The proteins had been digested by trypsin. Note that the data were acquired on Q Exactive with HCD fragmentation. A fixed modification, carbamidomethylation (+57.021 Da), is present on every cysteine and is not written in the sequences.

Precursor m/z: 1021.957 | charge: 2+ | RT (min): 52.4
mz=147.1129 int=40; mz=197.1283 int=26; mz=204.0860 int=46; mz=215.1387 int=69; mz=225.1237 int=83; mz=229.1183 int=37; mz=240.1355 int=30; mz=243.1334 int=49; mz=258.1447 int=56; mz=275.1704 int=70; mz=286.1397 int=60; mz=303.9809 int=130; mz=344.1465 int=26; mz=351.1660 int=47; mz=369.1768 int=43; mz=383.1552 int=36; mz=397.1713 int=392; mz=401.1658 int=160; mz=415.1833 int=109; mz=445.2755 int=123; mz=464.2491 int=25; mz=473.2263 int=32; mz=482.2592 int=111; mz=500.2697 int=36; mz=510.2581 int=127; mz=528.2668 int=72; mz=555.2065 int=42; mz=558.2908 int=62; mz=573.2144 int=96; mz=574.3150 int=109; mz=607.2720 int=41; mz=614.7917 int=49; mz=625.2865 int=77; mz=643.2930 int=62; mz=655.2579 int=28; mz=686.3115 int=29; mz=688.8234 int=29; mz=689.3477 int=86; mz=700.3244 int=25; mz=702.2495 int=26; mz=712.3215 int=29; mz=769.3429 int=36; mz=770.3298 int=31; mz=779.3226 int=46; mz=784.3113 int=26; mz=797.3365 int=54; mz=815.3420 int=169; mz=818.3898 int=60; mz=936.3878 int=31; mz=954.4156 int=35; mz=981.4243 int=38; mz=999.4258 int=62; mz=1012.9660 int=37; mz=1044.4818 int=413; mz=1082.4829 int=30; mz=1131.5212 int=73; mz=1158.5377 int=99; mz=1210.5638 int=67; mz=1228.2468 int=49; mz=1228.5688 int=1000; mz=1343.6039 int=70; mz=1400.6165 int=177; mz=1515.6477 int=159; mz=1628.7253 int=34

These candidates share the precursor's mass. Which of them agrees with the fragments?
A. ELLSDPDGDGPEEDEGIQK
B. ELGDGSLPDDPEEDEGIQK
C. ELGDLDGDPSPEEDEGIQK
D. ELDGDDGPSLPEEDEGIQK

ELGDLDGDPSPEEDEGIQK, choice C. Matched b and y ions per candidate: 9 for A, 12 for B, 21 for C and 12 for D.

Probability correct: 99%
Ions assigned: y1 = 147.1129 | a2 = 215.1387 | b2-H2O = 225.1237 | DL internal = 229.1183 | b2 = 243.1334 | y2-NH3 = 258.1447 | y2 = 275.1704 | LGD internal = 286.1397 | DLD internal = 344.1465 | b4-H2O = 397.1713 | GDLD internal = 401.1658 | b4 = 415.1833 | y4 = 445.2755 | a5 = 500.2697 | b5-H2O = 510.2581 | b5 = 528.2668 | y5 = 574.3150 | y11++ = 614.7917 | b6-H2O = 625.2865 | b6 = 643.2930 | PSPEED internal = 655.2579 | y6 = 689.3477 | b7 = 700.3244 | b8-H2O = 797.3365 | b8 = 815.3420 | y7 = 818.3898 | b10-H2O = 981.4243 | b10 = 999.4258 | y9 = 1044.4818 | y10 = 1131.5212 | y11-H2O = 1210.5638 | y11 = 1228.5688 | y12 = 1343.6039 | y13 = 1400.6165 | y14 = 1515.6477 | y15 = 1628.7253